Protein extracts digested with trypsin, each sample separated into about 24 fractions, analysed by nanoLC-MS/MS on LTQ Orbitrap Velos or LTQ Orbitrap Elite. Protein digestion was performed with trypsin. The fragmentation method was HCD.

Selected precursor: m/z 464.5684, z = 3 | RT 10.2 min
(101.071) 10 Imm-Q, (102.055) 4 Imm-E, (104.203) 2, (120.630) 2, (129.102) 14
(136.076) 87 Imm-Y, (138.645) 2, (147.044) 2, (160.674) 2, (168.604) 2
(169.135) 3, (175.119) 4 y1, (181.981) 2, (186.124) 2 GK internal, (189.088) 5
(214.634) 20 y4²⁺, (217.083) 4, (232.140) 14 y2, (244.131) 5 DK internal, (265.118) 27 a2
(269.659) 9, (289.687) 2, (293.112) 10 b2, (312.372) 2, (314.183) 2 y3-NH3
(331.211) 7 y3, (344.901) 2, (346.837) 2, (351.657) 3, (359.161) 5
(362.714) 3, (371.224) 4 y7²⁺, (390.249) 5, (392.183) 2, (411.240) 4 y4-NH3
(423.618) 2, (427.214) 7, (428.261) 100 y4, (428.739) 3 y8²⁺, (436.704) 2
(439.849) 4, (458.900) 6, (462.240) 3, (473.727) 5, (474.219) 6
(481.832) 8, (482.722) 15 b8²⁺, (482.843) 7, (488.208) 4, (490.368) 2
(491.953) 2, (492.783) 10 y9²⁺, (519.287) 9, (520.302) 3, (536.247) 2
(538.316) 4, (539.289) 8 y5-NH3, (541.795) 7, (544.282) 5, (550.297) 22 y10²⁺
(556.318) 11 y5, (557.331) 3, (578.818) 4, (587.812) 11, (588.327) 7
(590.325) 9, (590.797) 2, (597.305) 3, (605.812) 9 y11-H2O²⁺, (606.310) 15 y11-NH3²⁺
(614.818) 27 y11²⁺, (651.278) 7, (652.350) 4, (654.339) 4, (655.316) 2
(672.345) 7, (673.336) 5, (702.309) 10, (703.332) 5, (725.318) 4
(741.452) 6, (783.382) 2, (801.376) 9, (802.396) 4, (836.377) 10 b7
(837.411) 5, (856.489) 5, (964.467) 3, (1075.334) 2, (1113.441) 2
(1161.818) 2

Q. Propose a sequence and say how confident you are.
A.
1. YEDKDGKQPVGR 85%
2. YEDKN[+0.9840]GKQPVGR 5%
Different peptides fit this precursor.

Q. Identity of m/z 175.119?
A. mz=175.119; ion=y1; description=the last residue (R), charge 1+